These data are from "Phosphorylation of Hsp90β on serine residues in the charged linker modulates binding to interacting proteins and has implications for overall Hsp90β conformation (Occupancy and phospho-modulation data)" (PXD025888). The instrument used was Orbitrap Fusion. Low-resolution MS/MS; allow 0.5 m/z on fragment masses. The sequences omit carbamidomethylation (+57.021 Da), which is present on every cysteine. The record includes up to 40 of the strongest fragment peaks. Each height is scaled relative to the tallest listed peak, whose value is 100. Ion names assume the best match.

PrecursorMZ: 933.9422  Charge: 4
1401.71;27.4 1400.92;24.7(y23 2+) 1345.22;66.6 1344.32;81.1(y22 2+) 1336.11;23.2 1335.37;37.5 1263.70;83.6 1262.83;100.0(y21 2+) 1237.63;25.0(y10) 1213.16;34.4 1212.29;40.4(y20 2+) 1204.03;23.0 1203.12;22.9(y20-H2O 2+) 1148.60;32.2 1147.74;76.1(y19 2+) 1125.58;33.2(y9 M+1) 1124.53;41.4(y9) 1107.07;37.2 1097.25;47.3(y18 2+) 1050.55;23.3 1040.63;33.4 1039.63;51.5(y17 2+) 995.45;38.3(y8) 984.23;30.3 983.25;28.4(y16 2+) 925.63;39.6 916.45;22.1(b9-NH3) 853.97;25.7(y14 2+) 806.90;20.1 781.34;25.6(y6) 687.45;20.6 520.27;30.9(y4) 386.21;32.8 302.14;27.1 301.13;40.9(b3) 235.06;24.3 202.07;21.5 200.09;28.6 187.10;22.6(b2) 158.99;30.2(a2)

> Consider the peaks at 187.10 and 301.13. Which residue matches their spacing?
Observed 114.03, residue mass 114.04, matched to asparagine (N).

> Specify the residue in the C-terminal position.
K, lysine.

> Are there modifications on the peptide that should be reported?
Yes. Modification(s): a heavy SILAC label on K22 and a heavy SILAC label on K32.

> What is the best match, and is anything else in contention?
{"VSNISADDMLYTETDLEESMDK[+8.0142]IETINFHEVK[+8.0142]": "very high, 99%"}

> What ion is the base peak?
The m/z 1262.83 peak is y21 2+, meaning the last 21 residues (TETDLEESMDKIETINFHEVK), charge 2+.